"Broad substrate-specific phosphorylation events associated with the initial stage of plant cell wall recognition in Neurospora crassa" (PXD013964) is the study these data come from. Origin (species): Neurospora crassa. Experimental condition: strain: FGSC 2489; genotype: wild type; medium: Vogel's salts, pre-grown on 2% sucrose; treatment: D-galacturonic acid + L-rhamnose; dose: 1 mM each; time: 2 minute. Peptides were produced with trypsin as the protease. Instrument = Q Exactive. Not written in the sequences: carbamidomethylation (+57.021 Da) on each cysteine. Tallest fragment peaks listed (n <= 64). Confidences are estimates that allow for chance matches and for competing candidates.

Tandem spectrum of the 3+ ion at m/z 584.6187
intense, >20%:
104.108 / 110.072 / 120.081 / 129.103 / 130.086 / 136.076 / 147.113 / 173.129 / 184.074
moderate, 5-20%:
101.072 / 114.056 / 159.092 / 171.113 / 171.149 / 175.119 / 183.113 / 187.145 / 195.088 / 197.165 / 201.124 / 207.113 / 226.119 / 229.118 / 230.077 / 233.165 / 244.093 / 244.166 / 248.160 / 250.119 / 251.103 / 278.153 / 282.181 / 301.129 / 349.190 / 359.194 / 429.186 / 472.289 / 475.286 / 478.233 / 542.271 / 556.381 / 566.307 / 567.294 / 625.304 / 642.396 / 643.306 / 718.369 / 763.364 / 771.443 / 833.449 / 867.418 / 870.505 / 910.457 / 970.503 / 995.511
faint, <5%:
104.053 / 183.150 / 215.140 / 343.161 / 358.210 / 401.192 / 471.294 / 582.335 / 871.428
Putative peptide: [+42.0106]-ALDNYYHNKIEAMK
Estimated confidence: very high
Other contenders: n/a
Mods: acetylation on the N-terminus
Calculated monoisotopic mass: 1750.8349 Da
Mass error: -0.3 ppm
Bonds covered: 9 of 13
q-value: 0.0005
Protein match: 26S proteasome regulatory subunit 8 homolog (NCU05363, Q1K8L2)
Position in protein: 2-15
Residues whose order the peaks leave open: D3-Y5, N8-I10
Peak assignments: Imm-M 104.053 | Imm-H 110.072 | b1 114.056 | y1-H2O 129.103 | y1-NH3 130.086 | Imm-Y 136.076 | y1 147.113 | y2 278.153 | internal-LDN 343.161 | y3 349.190 | y4 478.233 | y9++ 567.294 | y12++ 763.364 | y7 833.449 | y8 970.503